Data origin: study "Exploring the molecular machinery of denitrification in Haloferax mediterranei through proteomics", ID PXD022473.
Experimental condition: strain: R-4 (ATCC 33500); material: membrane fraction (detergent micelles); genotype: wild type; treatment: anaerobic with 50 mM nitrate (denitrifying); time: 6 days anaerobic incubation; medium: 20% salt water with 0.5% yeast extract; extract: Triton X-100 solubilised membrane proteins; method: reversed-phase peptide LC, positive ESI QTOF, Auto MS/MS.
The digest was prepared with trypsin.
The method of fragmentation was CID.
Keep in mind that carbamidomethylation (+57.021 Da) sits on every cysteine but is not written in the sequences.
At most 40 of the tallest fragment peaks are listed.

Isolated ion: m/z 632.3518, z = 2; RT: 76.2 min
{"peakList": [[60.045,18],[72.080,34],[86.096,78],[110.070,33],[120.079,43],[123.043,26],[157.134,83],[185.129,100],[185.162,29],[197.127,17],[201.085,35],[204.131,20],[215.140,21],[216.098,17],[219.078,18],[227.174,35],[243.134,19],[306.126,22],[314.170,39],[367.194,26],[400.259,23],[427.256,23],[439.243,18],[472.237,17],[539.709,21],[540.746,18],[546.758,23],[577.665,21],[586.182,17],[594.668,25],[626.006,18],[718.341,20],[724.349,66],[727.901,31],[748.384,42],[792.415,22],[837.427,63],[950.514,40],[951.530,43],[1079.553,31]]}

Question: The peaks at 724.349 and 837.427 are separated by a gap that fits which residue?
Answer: The gap is 113.078, which matches leucine or isoleucine (L/I), residue mass 113.084.

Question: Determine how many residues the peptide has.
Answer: Length: 11 residues.

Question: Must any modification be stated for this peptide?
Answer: Negative.

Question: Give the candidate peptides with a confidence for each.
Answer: LAELLDLEYGK
Assignment confidence: 90%

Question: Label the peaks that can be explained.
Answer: 86.096 imm(L/I), 157.134 a2, 185.129 b2, 201.085 int(AE), 204.131 y2, 215.140 int(EL-CO), 227.174 int(LL), 243.134 int(EL), 314.170 b3, 367.194 y3, 427.256 b4, 724.349 y6, 837.427 y7, 950.514 y8, 1079.553 y9

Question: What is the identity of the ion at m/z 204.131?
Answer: m/z 204.131: y2, the last 2 residues (GK), charge 1+.